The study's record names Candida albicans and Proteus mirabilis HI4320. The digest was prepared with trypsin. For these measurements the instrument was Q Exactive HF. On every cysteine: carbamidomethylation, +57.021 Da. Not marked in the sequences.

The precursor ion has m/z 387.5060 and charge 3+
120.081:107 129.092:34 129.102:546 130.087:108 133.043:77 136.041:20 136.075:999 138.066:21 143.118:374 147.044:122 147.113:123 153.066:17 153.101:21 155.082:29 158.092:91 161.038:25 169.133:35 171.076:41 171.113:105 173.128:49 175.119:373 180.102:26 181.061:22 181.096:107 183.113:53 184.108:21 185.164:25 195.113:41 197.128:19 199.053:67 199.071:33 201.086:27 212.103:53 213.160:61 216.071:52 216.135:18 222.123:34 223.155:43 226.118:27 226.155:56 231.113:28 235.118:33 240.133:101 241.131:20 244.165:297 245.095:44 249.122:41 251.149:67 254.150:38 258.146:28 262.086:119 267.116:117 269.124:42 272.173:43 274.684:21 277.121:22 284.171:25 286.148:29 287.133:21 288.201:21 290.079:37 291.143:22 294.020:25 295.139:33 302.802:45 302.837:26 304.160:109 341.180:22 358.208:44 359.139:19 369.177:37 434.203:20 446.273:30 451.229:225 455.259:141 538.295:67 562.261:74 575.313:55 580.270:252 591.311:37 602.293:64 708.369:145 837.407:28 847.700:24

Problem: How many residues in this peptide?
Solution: The peptide has 8 residues.

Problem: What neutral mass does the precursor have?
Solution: 1159.496 Da, found by subtracting 1.00728 from the m/z and multiplying the difference by 3.

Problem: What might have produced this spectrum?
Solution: {"YCEKEFER": 0.99}

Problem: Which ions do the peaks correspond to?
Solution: Y immonium at 136.075 | y(1) at 175.119 | y(4) at 580.270 | y(3) at 451.229 | y(5) at 708.369 | y(2) at 304.160 | F immonium at 120.081 | y(1)-17 at 158.092 | C(cam) immonium at 133.043 | y(4)-18 at 562.261 | y(2)-18 at 286.148 | y(6) at 837.407 | y(3)^2+ at 226.118 | y(2)-17 at 287.133 | y(3)-17 at 434.203

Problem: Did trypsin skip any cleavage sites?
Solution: Yes; the enzyme missed 1, after K4.

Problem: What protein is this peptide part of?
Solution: Aspartate carbamoyltransferase regulatory chain (pyrI, B4F2M1, Proteus mirabilis), residues 140 to 147.

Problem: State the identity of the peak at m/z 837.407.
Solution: It is y(6) at m/z 837.407: the last 6 residues (EKEFER), charge 1+.